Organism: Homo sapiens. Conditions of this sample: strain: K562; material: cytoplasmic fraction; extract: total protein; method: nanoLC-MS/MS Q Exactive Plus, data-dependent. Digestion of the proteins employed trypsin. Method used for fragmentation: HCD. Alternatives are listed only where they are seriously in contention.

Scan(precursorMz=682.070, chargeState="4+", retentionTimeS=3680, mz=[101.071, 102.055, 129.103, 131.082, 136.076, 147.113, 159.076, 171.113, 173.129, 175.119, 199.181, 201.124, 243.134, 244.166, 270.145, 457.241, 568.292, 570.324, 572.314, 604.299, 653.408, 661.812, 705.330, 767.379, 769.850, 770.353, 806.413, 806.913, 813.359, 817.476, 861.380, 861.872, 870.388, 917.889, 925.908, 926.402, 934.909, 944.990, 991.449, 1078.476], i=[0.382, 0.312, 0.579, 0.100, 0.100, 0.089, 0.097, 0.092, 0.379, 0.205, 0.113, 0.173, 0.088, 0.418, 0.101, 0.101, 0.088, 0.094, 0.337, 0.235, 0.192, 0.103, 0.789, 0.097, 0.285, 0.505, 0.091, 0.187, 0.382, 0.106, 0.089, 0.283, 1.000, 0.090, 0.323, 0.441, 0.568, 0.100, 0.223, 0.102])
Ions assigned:
147.113,y1
604.299,y11^2+
661.812,y12^2+
705.330,y13^2+
769.850,y14^2+
813.359,y15^2+
870.388,y16^2+
934.909,y17^2+
991.449,y18^2+
1078.476,y20^2+
159.076,b2
457.241,b5
570.324,b6
129.103,y1-18
861.380,y16-18^2+
861.872,y16-17^2+
925.908,y17-18^2+
926.402,y17-17^2+
131.082,a2
171.113,int(GL)
173.129,int(LS-28)
201.124,int(LS)
243.134,int(IE)
101.071,imm. Q
102.055,imm. E
770.353,y14^2+ iso1
Call: ASQGLLSSIENSESDSSEAKEEGSRK (highly likely, 90%)
Modified residues: none; Molecular formula: C108H181N33O49; Theoretical neutral mass: 2724.2686 Da; Explained intensity: 78%; Cleavages seen: 12 of 25; Taxon: Homo sapiens; Measured neutral mass: 2724.251 Da